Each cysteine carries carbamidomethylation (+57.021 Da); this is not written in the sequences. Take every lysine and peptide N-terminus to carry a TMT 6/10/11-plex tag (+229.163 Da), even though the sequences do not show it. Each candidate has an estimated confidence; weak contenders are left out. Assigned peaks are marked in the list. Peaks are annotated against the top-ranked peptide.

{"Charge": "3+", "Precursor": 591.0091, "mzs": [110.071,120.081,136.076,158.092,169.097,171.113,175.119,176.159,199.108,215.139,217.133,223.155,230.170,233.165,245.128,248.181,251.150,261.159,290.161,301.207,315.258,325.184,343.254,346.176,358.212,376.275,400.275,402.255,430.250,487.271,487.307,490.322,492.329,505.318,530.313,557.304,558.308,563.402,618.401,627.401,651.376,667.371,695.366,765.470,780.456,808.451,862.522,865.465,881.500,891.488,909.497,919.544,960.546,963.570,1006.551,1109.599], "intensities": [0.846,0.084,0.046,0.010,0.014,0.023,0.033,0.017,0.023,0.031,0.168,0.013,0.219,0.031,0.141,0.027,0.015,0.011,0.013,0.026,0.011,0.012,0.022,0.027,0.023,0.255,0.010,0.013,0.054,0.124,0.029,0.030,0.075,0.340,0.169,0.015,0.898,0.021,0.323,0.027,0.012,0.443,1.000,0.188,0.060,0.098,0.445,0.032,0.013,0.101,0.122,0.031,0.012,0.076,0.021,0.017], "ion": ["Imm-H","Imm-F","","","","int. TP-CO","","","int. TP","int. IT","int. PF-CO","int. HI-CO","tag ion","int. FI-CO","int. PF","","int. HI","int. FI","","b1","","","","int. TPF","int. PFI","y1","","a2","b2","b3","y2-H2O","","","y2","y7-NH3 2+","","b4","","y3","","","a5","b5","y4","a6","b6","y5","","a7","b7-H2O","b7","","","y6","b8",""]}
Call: AEGAHITPFIEK
How sure: very strong
Error: -1.5 ppm
Cleavages seen: 11 of 11
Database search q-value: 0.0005
Source protein: 3-methyl-2-oxobutanoate hydroxymethyltransferase (panB, Q931E6)
Location: 113-124
Taxon: Staphylococcus aureus
Stretches of unproven order: none

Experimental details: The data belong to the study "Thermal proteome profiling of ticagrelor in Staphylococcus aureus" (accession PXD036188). Sample: Staphylococcus aureus. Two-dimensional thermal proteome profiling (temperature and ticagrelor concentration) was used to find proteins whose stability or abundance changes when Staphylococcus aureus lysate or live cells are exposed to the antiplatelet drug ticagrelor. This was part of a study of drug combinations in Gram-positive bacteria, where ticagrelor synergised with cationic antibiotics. Sample conditions: tmt mix: ticagrelor doses and temperatures (2D thermal proteome profiling). Proteolytic enzyme: trypsin. MS/MS acquired on Q Exactive.